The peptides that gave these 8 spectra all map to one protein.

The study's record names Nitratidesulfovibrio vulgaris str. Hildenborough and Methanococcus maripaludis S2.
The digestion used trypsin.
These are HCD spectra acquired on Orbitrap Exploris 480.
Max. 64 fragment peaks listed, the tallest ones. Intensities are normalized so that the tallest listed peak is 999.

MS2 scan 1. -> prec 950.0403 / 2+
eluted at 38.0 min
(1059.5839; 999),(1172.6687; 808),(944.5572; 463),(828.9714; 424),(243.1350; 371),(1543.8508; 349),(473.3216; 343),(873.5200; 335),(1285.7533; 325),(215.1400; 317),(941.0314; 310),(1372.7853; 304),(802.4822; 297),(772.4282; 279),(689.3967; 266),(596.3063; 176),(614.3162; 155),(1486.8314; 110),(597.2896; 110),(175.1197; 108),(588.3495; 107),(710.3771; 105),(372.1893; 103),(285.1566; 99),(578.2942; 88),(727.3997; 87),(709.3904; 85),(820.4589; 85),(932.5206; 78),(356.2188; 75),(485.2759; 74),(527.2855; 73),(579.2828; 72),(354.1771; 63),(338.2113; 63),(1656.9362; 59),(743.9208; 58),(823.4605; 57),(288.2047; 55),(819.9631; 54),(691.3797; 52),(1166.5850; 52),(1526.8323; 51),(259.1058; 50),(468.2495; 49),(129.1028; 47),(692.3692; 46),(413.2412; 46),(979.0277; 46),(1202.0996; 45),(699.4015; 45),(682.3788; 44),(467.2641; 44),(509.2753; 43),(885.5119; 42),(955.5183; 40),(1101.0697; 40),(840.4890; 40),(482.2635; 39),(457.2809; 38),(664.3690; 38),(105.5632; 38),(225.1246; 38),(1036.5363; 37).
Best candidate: EIIGNSLIDAALTDGKLR, 99%
Identified fragments: 1059.5839 (y10), 1172.6687 (y11), 944.5572 (y9), 828.9714 (y16++), 243.1350 (b2), 1543.8508 (y15), 473.3216 (y4), 873.5200 (y8), 1285.7533 (y12), 215.1400 (a2), 941.0314 (prec-H2O++), 1372.7853 (y13), 802.4822 (y7), 772.4282 (y15++), 689.3967 (y6), 596.3063 (b6-H2O), 614.3162 (b6), 1486.8314 (y14), 597.2896 (b6-NH3), 175.1197 (y1), 588.3495 (y5), 710.3771 (b7-NH3), 372.1893 (int IGNS), 285.1566 (int IGN), 727.3997 (b7), 709.3904 (b7-H2O), 820.4589 (y16-NH3++), 356.2188 (b3), 527.2855 (b5), 338.2113 (b3-H2O), 1656.9362 (y16), 743.9208 (y14++), 823.4605 (b8-NH3), 288.2047 (y2), 819.9631 (y16-H2O++), 1526.8323 (y15-NH3), 259.1058 (int GNS), 413.2412 (b4), 509.2753 (b5-H2O), 885.5119 (y17++), 955.5183 (b9), 840.4890 (b8), 225.1246 (b2-H2O)

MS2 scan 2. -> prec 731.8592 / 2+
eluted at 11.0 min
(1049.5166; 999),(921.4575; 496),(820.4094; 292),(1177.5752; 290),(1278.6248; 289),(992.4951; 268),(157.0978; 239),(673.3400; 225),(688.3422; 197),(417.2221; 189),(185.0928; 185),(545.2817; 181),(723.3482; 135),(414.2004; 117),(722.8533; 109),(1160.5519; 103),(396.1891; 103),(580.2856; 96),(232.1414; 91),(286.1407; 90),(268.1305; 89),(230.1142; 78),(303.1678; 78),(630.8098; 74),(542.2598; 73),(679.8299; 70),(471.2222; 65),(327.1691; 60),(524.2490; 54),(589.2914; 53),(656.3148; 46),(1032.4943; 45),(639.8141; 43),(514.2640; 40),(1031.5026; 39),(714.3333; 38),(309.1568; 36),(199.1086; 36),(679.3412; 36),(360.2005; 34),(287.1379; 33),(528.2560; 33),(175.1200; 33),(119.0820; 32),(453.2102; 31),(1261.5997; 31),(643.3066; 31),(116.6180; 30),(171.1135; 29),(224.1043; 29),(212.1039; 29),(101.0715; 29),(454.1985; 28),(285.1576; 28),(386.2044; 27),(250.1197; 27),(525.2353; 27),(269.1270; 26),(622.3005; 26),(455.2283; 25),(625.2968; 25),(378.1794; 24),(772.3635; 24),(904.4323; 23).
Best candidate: SPTQGATFQQGQGR, 99%
Identified fragments: 1049.5166 (y10), 921.4575 (y8), 820.4094 (y7), 1177.5752 (y11), 1278.6248 (y12), 992.4951 (y9), 157.0978 (a2), 673.3400 (y6), 688.3422 (y13++), 417.2221 (y4), 185.0928 (b2), 545.2817 (y5), 723.3482 (prec-NH3++), 414.2004 (b4), 722.8533 (prec-H2O++), 1160.5519 (y11-NH3), 396.1891 (b4-H2O), 580.2856 (y11-H2O++), 232.1414 (y2), 286.1407 (b3), 268.1305 (b3-H2O), 230.1142 (int TQ), 630.8098 (y12-H2O++), 542.2598 (b6), 679.8299 (y13-NH3++), 471.2222 (b5), 327.1691 (int PTQ), 524.2490 (b6-H2O), 589.2914 (y11++), 656.3148 (y6-NH3), 1032.4943 (y10-NH3), 639.8141 (y12++), 514.2640 (a6), 1031.5026 (y10-H2O), 309.1568 (int PTQ-H2O), 199.1086 (int PT), 679.3412 (y13-H2O++), 360.2005 (y3), 287.1379 (int TQG), 528.2560 (y5-NH3), 175.1200 (y1), 453.2102 (b5-H2O), 1261.5997 (y12-NH3), 643.3066 (b7), 171.1135 (int PT-CO), 212.1039 (int TQ-H2O), 101.0715 (Q immonium), 454.1985 (b5-NH3), 386.2044 (a4), 525.2353 (b6-NH3), 269.1270 (int TQG-H2O), 455.2283 (int PTQGA), 625.2968 (b7-H2O), 772.3635 (b8-H2O), 904.4323 (y8-NH3)

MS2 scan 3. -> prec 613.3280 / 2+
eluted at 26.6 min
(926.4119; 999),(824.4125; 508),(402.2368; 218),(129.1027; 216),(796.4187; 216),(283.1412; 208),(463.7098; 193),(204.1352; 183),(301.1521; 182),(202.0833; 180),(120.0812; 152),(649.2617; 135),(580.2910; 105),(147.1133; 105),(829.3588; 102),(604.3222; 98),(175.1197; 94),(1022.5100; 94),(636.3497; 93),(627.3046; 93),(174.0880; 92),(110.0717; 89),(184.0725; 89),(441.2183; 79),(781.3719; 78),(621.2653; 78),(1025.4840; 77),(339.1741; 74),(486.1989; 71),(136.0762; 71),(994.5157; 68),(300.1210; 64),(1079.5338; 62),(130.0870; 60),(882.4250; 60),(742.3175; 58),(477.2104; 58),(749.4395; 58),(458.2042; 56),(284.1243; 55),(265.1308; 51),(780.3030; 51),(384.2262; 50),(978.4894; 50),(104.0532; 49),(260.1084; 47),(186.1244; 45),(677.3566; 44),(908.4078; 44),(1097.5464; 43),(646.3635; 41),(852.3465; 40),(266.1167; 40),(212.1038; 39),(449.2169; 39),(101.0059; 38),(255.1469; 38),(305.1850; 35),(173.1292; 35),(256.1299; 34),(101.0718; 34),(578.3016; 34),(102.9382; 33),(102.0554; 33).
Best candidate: FREFPFPTGK, 99%
Identified fragments: 824.4125 (b6), 402.2368 (y4), 129.1027 (y1-H2O), 796.4187 (a6), 204.1352 (y2), 120.0812 (F immonium), 580.2910 (b4), 147.1133 (y1), 604.3222 (prec-H2O++), 1022.5100 (b8), 339.1741 (b5++), 994.5157 (a8), 1079.5338 (b9), 130.0870 (y1-NH3), 384.2262 (y4-H2O), 186.1244 (y2-H2O), 646.3635 (y6), 305.1850 (y3), 256.1299 (int PTG), 102.0554 (E immonium)
Probable co-eluting peptide: NSVPSDWYMK, 2+, precursor 613.78. Ions: 202.0833 (b2), 301.1521 (b3), 441.2183 (y3), 829.3588 (y6), 926.4119 (y7), 1025.4840 (y8)

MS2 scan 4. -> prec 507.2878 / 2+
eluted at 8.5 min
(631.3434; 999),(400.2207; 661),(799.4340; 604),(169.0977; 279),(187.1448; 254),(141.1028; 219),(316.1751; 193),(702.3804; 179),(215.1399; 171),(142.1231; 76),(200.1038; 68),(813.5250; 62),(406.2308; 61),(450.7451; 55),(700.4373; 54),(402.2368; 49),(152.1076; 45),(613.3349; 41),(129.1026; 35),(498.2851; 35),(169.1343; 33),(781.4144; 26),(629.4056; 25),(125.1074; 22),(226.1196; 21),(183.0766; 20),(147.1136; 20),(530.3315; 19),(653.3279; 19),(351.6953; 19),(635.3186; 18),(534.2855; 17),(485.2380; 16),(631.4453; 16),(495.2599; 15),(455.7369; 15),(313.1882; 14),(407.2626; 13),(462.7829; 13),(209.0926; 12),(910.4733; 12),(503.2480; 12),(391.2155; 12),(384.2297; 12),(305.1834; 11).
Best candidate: LTPAPQTGTK, 99%
Identified fragments: 631.3434 (y6), 400.2207 (y8++), 799.4340 (y8), 169.0977 (int PA), 187.1448 (a2), 141.1028 (int PA-CO), 316.1751 (y6++), 702.3804 (y7), 215.1399 (b2), 406.2308 (y4), 450.7451 (y9++), 613.3349 (y6-H2O), 129.1026 (y1-H2O), 498.2851 (prec-H2O++), 226.1196 (int PQ), 147.1136 (y1), 351.6953 (y7++), 534.2855 (y5), 485.2380 (int PQTGT), 495.2599 (int PAPQT), 391.2155 (y8-H2O++), 305.1834 (y3)

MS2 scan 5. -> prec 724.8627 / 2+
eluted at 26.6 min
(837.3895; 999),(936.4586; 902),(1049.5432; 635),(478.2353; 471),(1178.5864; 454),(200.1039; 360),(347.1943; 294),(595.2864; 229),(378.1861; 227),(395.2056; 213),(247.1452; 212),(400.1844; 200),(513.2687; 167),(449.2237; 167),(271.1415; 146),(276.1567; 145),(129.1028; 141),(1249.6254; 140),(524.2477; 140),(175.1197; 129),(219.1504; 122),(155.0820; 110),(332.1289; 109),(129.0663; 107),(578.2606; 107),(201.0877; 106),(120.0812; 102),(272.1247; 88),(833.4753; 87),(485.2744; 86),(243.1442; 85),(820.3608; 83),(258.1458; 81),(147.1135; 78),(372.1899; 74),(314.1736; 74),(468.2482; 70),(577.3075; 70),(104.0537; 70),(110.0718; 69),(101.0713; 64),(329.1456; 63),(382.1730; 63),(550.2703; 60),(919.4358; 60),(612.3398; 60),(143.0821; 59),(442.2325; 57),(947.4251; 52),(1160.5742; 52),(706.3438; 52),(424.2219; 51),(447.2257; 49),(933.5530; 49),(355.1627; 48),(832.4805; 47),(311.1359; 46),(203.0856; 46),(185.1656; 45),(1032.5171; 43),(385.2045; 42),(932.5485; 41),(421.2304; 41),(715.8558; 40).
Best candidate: GAAAELVNQAEGYR, 99%
Identified fragments: 837.3895 (y7), 936.4586 (y8), 1049.5432 (y9), 1178.5864 (y10), 200.1039 (b3), 595.2864 (y5), 395.2056 (y3), 400.1844 (b5), 513.2687 (b6), 271.1415 (b4), 1249.6254 (y11), 524.2477 (y4), 175.1197 (y1), 129.0663 (b2), 578.2606 (y5-NH3), 201.0877 (int AE), 272.1247 (int AAE), 485.2744 (a6), 243.1442 (a4), 820.3608 (y7-NH3), 372.1899 (a5), 314.1736 (int AEL), 101.0713 (a2), 329.1456 (int QAE), 382.1730 (b5-H2O), 919.4358 (y8-NH3), 612.3398 (b7), 143.0821 (int AA), 1160.5742 (y10-H2O), 311.1359 (int QAE-H2O), 1032.5171 (y9-NH3), 715.8558 (prec-H2O++)

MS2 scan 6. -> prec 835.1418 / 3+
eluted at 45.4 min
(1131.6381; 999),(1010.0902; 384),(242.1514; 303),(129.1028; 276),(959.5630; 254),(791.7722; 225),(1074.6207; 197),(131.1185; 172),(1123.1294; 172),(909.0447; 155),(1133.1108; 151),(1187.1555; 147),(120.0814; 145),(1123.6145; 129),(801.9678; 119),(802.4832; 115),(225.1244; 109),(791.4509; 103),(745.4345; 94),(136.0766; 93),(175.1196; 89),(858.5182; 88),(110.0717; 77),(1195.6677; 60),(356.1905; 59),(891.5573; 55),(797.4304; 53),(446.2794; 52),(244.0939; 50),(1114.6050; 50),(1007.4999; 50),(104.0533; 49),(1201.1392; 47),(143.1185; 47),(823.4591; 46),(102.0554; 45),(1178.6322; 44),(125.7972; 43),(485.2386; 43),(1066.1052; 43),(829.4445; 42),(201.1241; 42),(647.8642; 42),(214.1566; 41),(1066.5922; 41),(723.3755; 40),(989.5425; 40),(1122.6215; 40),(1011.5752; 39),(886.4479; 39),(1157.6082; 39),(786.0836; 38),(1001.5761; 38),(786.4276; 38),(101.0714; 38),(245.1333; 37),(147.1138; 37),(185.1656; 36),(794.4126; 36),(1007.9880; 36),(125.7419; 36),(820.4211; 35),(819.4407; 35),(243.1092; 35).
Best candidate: IQNETTTLLQEILDRYKVGIR, 99%
Identified fragments: 1131.6381 (y19++), 1010.0902 (y17++), 242.1514 (b2), 959.5630 (y16++), 1074.6207 (y18++), 1123.1294 (y19-NH3++), 909.0447 (y15++), 1187.1555 (y20-NH3++), 801.9678 (y13++), 225.1244 (b2-NH3), 745.4345 (y12++), 136.0766 (Y immonium), 175.1196 (y1), 858.5182 (y14++), 1195.6677 (y20++), 356.1905 (b3), 891.5573 (y7), 446.2794 (y7++), 244.0939 (int NE), 102.0554 (E immonium), 485.2386 (b4), 1066.1052 (y18-NH3++), 214.1566 (a2), 989.5425 (y8-NH3), 1122.6215 (y19-H2O++), 1001.5761 (y17-NH3++), 101.0714 (Q immonium), 243.1092 (int QN)

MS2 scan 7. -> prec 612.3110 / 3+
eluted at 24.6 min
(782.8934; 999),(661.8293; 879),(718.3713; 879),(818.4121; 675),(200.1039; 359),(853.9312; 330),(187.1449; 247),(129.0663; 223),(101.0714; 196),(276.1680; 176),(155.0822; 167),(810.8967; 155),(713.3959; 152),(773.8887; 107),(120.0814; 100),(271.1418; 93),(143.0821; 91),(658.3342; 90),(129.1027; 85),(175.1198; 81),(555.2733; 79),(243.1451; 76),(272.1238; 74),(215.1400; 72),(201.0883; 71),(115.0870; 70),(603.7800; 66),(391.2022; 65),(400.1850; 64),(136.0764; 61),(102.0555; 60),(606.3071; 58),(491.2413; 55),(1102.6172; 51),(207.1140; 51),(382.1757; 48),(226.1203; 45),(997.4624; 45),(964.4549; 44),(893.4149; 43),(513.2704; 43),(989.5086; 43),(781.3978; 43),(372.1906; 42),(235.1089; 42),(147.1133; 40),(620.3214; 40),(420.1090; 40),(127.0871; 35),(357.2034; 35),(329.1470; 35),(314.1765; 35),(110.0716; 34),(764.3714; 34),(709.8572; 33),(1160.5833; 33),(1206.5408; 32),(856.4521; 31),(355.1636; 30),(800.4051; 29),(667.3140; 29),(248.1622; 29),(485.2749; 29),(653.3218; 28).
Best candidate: GAAAELVNQAEGYRETR, 99%
Identified fragments: 782.8934 (y13++), 661.8293 (y11++), 718.3713 (y12++), 818.4121 (y14++), 200.1039 (b3), 853.9312 (y15++), 129.0663 (b2), 101.0714 (a2), 276.1680 (y2), 773.8887 (y13-H2O++), 271.1418 (b4), 143.0821 (int AA), 175.1198 (y1), 555.2733 (y9++), 243.1451 (a4), 272.1238 (int AAE), 201.0883 (int AE), 115.0870 (int AA-CO), 603.7800 (y10-NH3++), 391.2022 (y6++), 400.1850 (b5), 136.0764 (Y immonium), 102.0555 (E immonium), 606.3071 (prec-H2O+++), 491.2413 (y8++), 382.1757 (b5-H2O), 964.4549 (y8-NH3), 893.4149 (y7-NH3), 513.2704 (b6), 781.3978 (y6), 372.1906 (a5), 329.1470 (int QAE), 764.3714 (y6-NH3), 709.8572 (y12-NH3++), 485.2749 (a6), 653.3218 (y11-NH3++)

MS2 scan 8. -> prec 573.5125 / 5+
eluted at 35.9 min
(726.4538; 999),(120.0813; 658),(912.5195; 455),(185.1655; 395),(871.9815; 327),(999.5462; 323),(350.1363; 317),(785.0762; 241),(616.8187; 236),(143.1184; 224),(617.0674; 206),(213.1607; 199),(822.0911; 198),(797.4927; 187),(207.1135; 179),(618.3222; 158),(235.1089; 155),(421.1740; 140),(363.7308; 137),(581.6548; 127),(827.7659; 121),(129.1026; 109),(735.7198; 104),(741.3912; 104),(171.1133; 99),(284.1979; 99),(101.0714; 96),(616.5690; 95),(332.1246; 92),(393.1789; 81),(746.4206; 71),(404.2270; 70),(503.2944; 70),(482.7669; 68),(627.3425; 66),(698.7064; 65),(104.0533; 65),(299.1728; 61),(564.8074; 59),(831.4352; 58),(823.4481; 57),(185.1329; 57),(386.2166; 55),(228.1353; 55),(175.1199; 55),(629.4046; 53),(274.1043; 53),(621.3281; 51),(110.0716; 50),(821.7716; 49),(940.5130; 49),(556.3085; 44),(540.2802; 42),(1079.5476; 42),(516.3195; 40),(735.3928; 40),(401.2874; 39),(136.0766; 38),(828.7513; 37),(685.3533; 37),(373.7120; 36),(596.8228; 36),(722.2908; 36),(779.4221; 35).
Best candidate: VLAVQMQDVHPPKEVIDAFKDVASAR, 99%
Identified fragments: 120.0813 (F immonium), 185.1655 (a2), 871.9815 (y16++), 785.0762 (y21+++), 213.1607 (b2), 618.3222 (y6), 581.6548 (y16+++), 827.7659 (y22+++), 741.3912 (y20+++), 284.1979 (b3), 101.0714 (Q immonium), 746.4206 (y7), 404.2270 (y4), 503.2944 (y5), 482.7669 (y9++), 627.3425 (y17+++), 698.7064 (y19+++), 104.0533 (M immonium), 299.1728 (int AVQ), 823.4481 (y15++), 386.2166 (y4-H2O), 175.1199 (y1), 110.0716 (H immonium), 940.5130 (y17++), 540.2802 (y10++), 1079.5476 (y10), 373.7120 (y7++), 596.8228 (y11++)
Probable co-eluting peptide: FSDAPLDLLR, 2+, precursor 573.81. Ions: 235.1089 (b2), 350.1363 (b3), 401.2874 (y3), 421.1740 (b4), 516.3195 (y4), 629.4046 (y5), 726.4538 (y6), 797.4927 (y7), 912.5195 (y8), 999.5462 (y9)

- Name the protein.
  Protein HflK (DVU_0684, Q72E94, Nitratidesulfovibrio vulgaris).

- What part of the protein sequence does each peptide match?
  FREFPFPTGK (55-64), SPTQGATFQQGQGR (132-145), EIIGNSLIDAALTDGKLR (198-215), IQNETTTLLQEILDRYKVGIR (216-236), VLAVQMQDVHPPKEVIDAFKDVASAR (237-262), GAAAELVNQAEGYR (285-298), GAAAELVNQAEGYRETR (285-301), LTPAPQTGTK (366-375).

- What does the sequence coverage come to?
  covered=116; length=378 residues; coverage=31%